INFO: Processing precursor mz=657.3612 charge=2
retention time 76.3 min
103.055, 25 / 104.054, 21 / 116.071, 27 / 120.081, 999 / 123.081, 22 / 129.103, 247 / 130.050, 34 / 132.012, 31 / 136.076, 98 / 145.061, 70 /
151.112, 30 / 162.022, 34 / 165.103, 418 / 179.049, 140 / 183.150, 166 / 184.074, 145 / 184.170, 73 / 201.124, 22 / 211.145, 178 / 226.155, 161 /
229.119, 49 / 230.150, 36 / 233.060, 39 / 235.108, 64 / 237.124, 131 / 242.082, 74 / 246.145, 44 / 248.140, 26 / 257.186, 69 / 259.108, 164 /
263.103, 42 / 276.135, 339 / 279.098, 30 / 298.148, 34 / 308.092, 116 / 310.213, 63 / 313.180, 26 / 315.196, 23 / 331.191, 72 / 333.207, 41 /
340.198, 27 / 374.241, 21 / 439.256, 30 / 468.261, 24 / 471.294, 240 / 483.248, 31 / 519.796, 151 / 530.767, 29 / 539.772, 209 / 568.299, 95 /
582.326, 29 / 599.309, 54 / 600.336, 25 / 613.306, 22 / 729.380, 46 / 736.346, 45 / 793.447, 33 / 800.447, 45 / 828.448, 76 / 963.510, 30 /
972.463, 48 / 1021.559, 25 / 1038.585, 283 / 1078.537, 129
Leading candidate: FQPLVEEPKNL
Match confidence: firm, 99%
Alternatives: n/a
Elemental formula: C61H96N14O18 | Bonds covered: 7 of 10 | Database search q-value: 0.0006 | Measured neutral mass: 1312.708 Da | Order not shown by the fragments: F1-Q2, P3-L4, N10-L11
Fragment annotation:
103.055, 25 = n/a / 104.054, 21 = n/a / 116.071, 27 = n/a / 120.081, 999 = F immonium / 123.081, 22 = n/a / 129.103, 247 = n/a / 130.050, 34 = n/a / 132.012, 31 = n/a / 136.076, 98 = n/a / 145.061, 70 = n/a /
151.112, 30 = n/a / 162.022, 34 = n/a / 165.103, 418 = n/a / 179.049, 140 = n/a / 183.150, 166 = internal PL-CO / 184.074, 145 = n/a / 184.170, 73 = n/a / 201.124, 22 = n/a / 211.145, 178 = internal PL / 226.155, 161 = internal PK /
229.119, 49 = y2-NH3 / 230.150, 36 = n/a / 233.060, 39 = n/a / 235.108, 64 = n/a / 237.124, 131 = n/a / 242.082, 74 = n/a / 246.145, 44 = y2 / 248.140, 26 = a2 / 257.186, 69 = n/a / 259.108, 164 = b2-NH3 /
263.103, 42 = n/a / 276.135, 339 = b2 / 279.098, 30 = n/a / 298.148, 34 = n/a / 308.092, 116 = n/a / 310.213, 63 = internal PLV / 313.180, 26 = n/a / 315.196, 23 = n/a / 331.191, 72 = n/a / 333.207, 41 = n/a /
340.198, 27 = internal PKN / 374.241, 21 = y3 / 439.256, 30 = internal PLVE / 468.261, 24 = b4-H2O / 471.294, 240 = y4 / 483.248, 31 = n/a / 519.796, 151 = y9++ / 530.767, 29 = n/a / 539.772, 209 = n/a / 568.299, 95 = internal PLVEE /
582.326, 29 = y5-H2O / 599.309, 54 = n/a / 600.336, 25 = y5 / 613.306, 22 = n/a / 729.380, 46 = y6 / 736.346, 45 = n/a / 793.447, 33 = n/a / 800.447, 45 = n/a / 828.448, 76 = y7 / 963.510, 30 = n/a /
972.463, 48 = n/a / 1021.559, 25 = y9-NH3 / 1038.585, 283 = y9 / 1078.537, 129 = n/a

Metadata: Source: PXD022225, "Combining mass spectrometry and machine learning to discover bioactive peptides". In terms of species, the sample is from Mus musculus. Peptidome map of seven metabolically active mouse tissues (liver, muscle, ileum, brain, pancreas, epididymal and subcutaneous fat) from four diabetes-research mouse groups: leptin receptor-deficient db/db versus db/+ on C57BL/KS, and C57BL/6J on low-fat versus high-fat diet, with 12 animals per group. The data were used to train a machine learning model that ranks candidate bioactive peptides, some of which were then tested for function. Sample preparation did not include digestion with a protease. Which fragmentation method? HCD.